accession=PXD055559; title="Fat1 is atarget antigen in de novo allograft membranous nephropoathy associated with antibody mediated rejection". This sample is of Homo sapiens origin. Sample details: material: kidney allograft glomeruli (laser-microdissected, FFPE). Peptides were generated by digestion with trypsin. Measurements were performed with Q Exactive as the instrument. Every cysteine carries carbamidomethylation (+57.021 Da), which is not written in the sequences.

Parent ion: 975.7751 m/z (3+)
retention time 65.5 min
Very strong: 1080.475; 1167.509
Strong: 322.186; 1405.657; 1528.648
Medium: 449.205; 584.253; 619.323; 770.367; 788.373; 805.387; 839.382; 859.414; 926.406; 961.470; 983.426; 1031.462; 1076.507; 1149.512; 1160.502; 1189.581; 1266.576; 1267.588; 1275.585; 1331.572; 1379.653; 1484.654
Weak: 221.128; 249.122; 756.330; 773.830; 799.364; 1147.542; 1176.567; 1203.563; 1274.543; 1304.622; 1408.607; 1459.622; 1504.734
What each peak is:
- 1080.475: y9+
- 1167.509: y10+
- 322.186: y2+
- 1528.648: b16-H2O+
- 1267.588: y11+ isotope
- 1266.576: y11+
- 983.426: y8+
- 1031.462: b10+
- 859.414: b8+
- 1160.502: b11+
- 788.373: b7+
- 1379.653: y12+
- 584.253: y10++
- 1331.572: b14+
- 1149.512: y10-H2O+
- 926.406: y7+
- 770.367: b7-H2O+
- 773.830: b16++
- 1274.543: b13+
- 1459.622: b15+
Match: SFLMHTAAGDEGGGQSLVSPGSCLEDFR - 99%
Calculated monoisotopic mass: 2924.3069 Da | Error: -1.2 ppm | Matched intensity: 74% | Bonds covered: 14 of 27 | Source protein: Collagen alpha-2(IV) chain (COL4A2, P08572) | Protein positions: 1624-1651 | Neutral mass: 2924.303 Da | Termini: one end was not made by the enzyme | Order not fixed by the main ion series: S1-A7, G9-D10, S22-D26, F27-R28